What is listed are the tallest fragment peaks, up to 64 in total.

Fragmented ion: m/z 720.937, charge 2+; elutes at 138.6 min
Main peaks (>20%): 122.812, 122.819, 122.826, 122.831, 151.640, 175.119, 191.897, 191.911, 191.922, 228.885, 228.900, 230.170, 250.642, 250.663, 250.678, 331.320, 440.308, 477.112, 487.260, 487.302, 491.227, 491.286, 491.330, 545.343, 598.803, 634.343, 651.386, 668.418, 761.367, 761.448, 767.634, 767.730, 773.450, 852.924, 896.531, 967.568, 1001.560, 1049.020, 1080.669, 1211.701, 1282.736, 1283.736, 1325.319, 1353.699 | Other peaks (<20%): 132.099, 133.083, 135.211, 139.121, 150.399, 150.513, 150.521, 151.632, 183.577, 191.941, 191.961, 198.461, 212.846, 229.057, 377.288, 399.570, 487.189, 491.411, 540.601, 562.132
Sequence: [TMT6plex]-PLLDIDAISVR, probability 0.99
Mods: a TMT 6/10/11-plex tag on the N-terminus
Calculated monoisotopic mass: 1439.8551 Da
Share of listed intensity explained: 22%
Cleavages seen: 5 of 10
Peak labels:
175.119  y1
230.170  intact tag
440.308  b2
545.343  y5
668.418  b4
773.450  y7
896.531  b6
967.568  b7
1001.560  y9

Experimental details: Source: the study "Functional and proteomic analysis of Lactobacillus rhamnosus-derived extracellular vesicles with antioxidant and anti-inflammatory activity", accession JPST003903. Material from Lacticaseibacillus rhamnosus was analysed. Conditions of this sample: strain: BS-Pro-8 (KCTC 15876BP); material: bacterial vesicles (extracellular vesicles and cell-derived vesicles, pooled); method: TMT 6-plex, nano-LC C18, Orbitrap Exploris 480; tmt channels: extracellular vesicles and cell-derived vesicles. Proteolytic enzyme: trypsin. Ions fragmented via HCD.